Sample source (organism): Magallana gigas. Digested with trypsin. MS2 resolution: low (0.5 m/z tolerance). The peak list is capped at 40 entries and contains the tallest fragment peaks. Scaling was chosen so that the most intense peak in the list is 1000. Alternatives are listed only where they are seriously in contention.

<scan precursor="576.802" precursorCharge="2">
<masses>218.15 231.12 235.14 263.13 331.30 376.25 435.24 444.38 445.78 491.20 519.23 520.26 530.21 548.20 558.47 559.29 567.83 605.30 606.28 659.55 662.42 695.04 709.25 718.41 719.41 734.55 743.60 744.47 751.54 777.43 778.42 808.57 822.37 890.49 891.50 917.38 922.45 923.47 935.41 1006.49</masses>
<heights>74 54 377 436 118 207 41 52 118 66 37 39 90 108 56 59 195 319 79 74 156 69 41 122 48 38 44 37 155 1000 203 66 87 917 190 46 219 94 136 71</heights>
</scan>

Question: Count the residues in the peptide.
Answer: 10 amino acid residues.

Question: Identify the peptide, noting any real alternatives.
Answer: DFIDSMLIAK (firm, 99%)

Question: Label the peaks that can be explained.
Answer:
- 777.43: y7
- 890.49: y8
- 263.13: b2
- 235.14: a2
- 376.25: b3
- 778.42: y7 M+1
- 567.83: precursor-H2O(2+)
- 891.50: y8 M+1
- 662.42: y6
- 935.41: b8
- 331.30: y3
- 445.78: y8(2+)
- 822.37: b7
- 218.15: y2
- 1006.49: b9
- 491.20: b4
- 558.47: y5-NH3
- 444.38: y4
- 917.38: b8-H2O
- 709.25: b6
- 519.23: y9(2+)

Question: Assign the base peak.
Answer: Ion y7 is the peak at m/z 777.43: the last 7 residues (DSMLIAK), charge 1+.